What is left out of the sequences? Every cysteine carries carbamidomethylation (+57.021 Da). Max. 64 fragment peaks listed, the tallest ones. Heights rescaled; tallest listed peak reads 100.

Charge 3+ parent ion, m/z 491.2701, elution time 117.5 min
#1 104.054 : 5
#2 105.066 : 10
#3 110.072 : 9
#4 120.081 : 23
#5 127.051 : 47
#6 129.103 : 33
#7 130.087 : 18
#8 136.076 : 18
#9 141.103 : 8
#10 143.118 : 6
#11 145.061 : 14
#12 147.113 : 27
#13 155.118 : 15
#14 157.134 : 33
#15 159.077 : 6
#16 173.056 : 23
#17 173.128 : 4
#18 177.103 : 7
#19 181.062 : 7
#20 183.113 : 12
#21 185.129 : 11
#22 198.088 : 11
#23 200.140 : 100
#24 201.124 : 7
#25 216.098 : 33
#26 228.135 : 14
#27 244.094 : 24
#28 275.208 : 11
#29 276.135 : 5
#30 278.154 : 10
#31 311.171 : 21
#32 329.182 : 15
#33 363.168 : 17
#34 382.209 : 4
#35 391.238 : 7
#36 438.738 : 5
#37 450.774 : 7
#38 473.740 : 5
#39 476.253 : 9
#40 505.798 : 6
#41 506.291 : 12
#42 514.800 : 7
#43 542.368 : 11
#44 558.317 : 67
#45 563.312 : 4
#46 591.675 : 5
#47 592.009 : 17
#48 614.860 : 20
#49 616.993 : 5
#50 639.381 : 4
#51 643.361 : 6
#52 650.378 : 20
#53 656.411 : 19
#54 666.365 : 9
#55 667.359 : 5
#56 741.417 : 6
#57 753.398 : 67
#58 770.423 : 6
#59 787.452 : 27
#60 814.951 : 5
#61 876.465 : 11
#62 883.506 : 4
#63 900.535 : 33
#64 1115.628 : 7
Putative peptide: GDALSQLMNGPIKK (prob. 0.99)
Calculated monoisotopic mass: 1470.7864 Da | Precursor error: +1.4 ppm | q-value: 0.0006 | Residues whose order the peaks leave open: G1-D2, G10-I12
Annotation: 104.054 is immonium M; 129.103 is y1-H2O; 130.087 is y1-NH3; 145.061 is a2; 147.113 is y1; 173.056 is b2; 216.098 is a3; 244.094 is b3; 275.208 is y2; 311.171 is int(LSQ-H2O); 329.182 is int(LSQ); 382.209 is int(NGPI); 450.774 is y8^2; 506.291 is y9-NH3^2; 514.800 is y9^2; 542.368 is y5; 558.317 is y10^2; 614.860 is y11^2; 639.381 is y6-NH3; 650.378 is y12^2; 656.411 is y6; 770.423 is y7-NH3; 787.452 is y7; 883.506 is y8-NH3; 900.535 is y8; 1115.628 is y10

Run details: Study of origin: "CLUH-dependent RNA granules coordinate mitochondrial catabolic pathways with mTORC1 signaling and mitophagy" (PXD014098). Biological source: Mus musculus. Conditions of this sample: material: primary hepatocytes; genotype: liver-specific Cluh knockout. Proteolytic enzyme: trypsin. Instrument: Q Exactive, HCD.